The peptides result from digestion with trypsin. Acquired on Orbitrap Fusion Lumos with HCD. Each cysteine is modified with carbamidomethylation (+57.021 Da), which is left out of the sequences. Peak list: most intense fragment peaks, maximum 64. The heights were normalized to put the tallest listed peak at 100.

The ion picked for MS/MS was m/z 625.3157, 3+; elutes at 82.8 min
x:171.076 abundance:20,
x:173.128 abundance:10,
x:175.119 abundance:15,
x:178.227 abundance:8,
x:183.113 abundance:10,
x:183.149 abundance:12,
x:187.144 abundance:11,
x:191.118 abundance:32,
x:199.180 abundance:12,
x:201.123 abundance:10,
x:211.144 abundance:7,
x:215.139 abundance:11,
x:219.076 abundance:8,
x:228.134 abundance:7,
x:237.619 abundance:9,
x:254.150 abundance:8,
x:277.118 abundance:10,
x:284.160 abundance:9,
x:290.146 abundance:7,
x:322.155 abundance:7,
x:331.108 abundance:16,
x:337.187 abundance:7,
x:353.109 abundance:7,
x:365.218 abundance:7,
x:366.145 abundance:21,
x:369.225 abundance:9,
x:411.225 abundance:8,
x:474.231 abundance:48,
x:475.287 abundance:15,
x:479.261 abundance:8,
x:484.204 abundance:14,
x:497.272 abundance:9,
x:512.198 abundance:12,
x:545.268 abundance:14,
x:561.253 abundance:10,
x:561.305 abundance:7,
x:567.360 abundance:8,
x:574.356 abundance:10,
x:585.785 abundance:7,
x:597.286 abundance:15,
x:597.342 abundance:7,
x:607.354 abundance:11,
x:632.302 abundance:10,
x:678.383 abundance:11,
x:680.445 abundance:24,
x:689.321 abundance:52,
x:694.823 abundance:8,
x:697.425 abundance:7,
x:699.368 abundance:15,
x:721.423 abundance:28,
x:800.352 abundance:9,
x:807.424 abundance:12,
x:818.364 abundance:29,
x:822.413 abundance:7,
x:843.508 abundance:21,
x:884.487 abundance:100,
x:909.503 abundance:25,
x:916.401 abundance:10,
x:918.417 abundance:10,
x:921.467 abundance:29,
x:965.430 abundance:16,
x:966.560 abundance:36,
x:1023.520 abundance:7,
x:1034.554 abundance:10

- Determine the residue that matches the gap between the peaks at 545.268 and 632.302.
  Gap: 87.034 | Match: serine (S) | Residue mass: 87.032

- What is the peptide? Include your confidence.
    ITGLDAAGPLFEGSAPSN(deam)R, probability 98%

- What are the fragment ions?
  y7: 689.321
y4: 474.231
y8: 818.364
b10: 909.503
y9: 965.430
y1: 175.119
b8: 699.368
y5: 545.268
b2: 215.139
a2: 187.144
y6: 632.302
y8-H2O: 800.352
y4++: 237.619
b3-H2O: 254.150
y2: 290.146

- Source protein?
  Hepatic triacylglycerol lipase (LIPC, P11150), residues 190 to 208.

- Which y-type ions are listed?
  y1, y2, y4, y5, y6, y7, y8 and y9.